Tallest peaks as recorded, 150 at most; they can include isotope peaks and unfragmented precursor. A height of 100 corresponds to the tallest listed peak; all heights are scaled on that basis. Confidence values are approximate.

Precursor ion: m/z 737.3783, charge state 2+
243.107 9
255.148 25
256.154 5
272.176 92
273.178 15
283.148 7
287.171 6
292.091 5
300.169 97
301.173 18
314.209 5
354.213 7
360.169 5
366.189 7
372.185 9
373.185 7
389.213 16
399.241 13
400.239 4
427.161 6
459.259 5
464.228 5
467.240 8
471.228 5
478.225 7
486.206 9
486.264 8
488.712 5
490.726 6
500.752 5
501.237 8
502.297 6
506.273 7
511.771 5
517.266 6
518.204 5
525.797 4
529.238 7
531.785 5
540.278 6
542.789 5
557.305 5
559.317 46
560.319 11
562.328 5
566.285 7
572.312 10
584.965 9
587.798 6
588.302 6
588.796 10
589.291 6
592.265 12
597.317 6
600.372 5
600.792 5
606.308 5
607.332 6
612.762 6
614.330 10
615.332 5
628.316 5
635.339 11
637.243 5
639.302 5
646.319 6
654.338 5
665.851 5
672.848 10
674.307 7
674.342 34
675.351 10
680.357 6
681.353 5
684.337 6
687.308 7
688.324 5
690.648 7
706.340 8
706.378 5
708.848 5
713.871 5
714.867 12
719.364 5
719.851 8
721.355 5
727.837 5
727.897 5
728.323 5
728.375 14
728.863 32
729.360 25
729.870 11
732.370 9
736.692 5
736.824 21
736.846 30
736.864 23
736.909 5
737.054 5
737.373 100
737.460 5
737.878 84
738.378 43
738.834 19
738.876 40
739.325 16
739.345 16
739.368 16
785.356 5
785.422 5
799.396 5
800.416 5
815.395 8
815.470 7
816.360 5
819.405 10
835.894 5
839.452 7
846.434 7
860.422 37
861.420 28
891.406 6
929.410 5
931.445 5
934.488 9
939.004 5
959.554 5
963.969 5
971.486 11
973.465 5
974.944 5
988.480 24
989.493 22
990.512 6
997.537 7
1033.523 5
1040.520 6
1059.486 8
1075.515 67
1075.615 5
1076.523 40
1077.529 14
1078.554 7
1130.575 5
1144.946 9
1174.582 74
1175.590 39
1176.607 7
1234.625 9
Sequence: WIVSQWDGLQNK (high)
Modifications: none
Precursor mass error: +0.6 ppm
Explained intensity: 56%
Backbone bonds with an ion: 8 of 11
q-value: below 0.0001
Residues whose order the peaks leave open: W1-I2, Q10-K12
Identified fragments: 243.11 internal QN, 272.18 a2, 273.18 a2 M+1, 300.17 b2, 301.17 b2 M+1, 372.19 y3-NH3, 389.21 y3, 399.24 b3, 486.26 b4, 502.30 y4, 559.32 y5, 560.32 y5 M+1, 587.80 y10^2, 588.30 y10^2 M+1, 614.33 b5, 615.33 b5 M+1, 674.34 y6, 675.35 y6 M+1, 728.38 precursor-H2O^2, 728.86 precursor-NH3^2, 729.36 precursor-NH3^2 M+1, 737.37 precursor^2, 737.88 precursor^2 M+1, 738.38 precursor^2 M+2, 738.88 precursor^2 M+3, 860.42 y7, 861.42 y7 M+1, 988.48 y8, 1075.52 y9, 1076.52 y9 M+1, 1077.53 y9 M+2, 1174.58 y10, 1175.59 y10 M+1

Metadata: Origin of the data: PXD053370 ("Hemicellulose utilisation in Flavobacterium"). This one is from Flavobacterium sp. F52. Sample details: strain: DSM2064 (UW101); material: whole cells; medium: minimal A medium with xyloglucan. The digestion used trypsin. The instrument was Orbitrap Fusion.